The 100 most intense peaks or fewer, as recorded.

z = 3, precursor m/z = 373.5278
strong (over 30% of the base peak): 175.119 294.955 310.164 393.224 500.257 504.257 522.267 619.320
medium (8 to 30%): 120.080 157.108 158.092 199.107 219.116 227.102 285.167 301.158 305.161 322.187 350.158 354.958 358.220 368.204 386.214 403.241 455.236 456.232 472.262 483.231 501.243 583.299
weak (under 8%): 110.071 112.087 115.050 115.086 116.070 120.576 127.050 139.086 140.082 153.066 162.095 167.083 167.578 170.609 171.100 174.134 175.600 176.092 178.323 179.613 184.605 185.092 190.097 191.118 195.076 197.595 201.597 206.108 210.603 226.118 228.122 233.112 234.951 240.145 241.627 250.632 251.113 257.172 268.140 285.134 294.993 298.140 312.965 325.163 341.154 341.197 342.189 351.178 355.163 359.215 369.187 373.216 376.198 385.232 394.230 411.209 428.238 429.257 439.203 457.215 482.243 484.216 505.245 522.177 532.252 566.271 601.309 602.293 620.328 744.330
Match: RQTNPEAFR (prob. 99%)
Mods: none | Intensity explained: 67% | Backbone bonds with an ion: 7 of 8 | Observed mass: 1117.562 Da | Order not shown by the fragments: R1-Q2
Annotated peaks: 175.119 is y1 +R; 322.187 is y2 +F; 393.224 is y3 +A; 522.267 is y4 +E; 619.320 is y5 +P; 310.164 is y5^2; 285.167 is b2 +RQ; 386.214 is b3 +T; 500.257 is b4 +N; 250.632 is b4^2; 157.108 is y1-H2O; 158.092 is y1-NH3; 305.161 is y2-NH3; 376.198 is y3-NH3; 504.257 is y4-H2O; 505.245 is y4-NH3; 601.309 is y5-H2O; 602.293 is y5-NH3; 301.158 is y5-H2O^2; 268.140 is b2-NH3; 368.204 is b3-H2O; 369.187 is b3-NH3; 184.605 is b3-H2O^2; 482.243 is b4-H2O; 483.231 is b4-NH3; 241.627 is b4-H2O^2; 355.163 is b6-NH3^2; 257.172 is a2; 358.220 is a3; 472.262 is a4; 199.107 is internal PE-CO; 227.102 is internal PE; 298.140 is internal PEA; 112.087 is Imm-R-NH3; 120.080 is Imm-F; 394.230 is y3 isotope; 620.328 is y5 isotope

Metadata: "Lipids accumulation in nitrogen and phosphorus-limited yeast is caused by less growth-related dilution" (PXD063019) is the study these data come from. Organisms in this study: Yarrowia lipolytica and Rhodotorula toruloides. The protease used was trypsin. Fragmentation was carried out by HCD.